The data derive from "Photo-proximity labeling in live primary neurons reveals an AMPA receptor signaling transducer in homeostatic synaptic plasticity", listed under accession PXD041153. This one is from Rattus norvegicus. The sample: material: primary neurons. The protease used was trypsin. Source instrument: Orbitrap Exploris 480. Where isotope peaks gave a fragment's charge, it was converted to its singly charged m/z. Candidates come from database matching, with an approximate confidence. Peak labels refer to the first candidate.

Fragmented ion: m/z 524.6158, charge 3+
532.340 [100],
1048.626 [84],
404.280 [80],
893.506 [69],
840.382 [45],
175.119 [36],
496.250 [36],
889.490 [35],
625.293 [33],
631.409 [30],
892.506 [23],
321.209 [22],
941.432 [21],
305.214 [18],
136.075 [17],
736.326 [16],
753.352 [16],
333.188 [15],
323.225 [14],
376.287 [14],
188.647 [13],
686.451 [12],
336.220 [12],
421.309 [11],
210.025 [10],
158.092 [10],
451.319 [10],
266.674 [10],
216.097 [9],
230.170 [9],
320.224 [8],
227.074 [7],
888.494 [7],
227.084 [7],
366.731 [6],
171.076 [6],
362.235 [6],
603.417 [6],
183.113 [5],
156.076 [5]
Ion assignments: 175.119: y1; 333.188: y3; 496.250: y4; 625.293: y5; 753.352: y6; 840.382: y7; 941.432: y8; 404.280: b1; 532.340: b2; 631.409: b3; 158.092: y1-NH3; 736.326: y6-NH3; 376.287: a1; 603.417: a3; 216.097: internal-SQ; 136.075: imm(Y); 305.214: intact tag
Best candidate: (tmtpro)-VQVTSQEYSAR, probability 99%
Mods: a TMTpro tag on the N-terminus
Error: -1.3 ppm
Explained intensity: 56%
Backbone bonds with an ion: 9 of 10
Precursor neutral mass: 1570.826 Da
Order not shown by the fragments: S9-A10